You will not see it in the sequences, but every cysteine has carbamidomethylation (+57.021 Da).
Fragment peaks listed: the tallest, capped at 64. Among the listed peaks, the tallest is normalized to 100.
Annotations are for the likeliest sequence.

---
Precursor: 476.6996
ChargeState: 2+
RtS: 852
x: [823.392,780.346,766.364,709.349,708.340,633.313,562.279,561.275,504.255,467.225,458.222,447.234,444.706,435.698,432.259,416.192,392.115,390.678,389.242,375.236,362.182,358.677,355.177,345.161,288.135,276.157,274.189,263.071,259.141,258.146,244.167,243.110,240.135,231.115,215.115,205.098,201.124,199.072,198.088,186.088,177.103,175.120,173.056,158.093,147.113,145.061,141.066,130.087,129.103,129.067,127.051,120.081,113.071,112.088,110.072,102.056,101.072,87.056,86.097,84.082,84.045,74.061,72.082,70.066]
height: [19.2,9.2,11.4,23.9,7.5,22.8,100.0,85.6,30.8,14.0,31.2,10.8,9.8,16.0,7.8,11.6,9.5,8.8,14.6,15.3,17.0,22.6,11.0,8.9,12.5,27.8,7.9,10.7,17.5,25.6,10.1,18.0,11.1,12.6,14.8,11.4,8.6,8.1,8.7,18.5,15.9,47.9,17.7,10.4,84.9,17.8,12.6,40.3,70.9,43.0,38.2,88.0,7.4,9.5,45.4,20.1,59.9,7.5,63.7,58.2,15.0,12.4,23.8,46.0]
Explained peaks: y1 +K (147.113) | y2 +E (276.157) | y3 +L (389.242) | y5 +DE (633.313) | y6 +M(ox) (780.346) | y6 2+ (390.678) | b2 +GD (173.056) | y1-H2O (129.103) | y1-NH3 (130.087) | y2-H2O (258.146) | y6-CH4SO 2+ (358.677) | a2 (145.061) | p-CH4SO 2+ (444.706) | internal M(ox)DE (392.115) | imm. E-H2O (84.045) | imm. K-NH3 (84.082) | imm. L/I (86.097) | imm. E (102.056)
Plausible peptides:
  GDM(ox)DELEK (confidence 0.99)
PTMs: oxidation on M3
Formula: C37H61N9O18S
Mass error: -0.9 ppm
Share of listed intensity explained: 34%
Bond coverage: 5 of 7
Source protein: Structural maintenance of chromosomes protein 1A (SMC1A, Q14683)
Position in protein: 331-338
Species: Homo sapiens

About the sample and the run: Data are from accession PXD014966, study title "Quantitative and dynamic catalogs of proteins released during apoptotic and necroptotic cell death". The sample material stems from Homo sapiens. Conditions of this sample: time: 1 h; method: label-free. Cleavage enzyme: trypsin. Acquired with HCD fragmentation.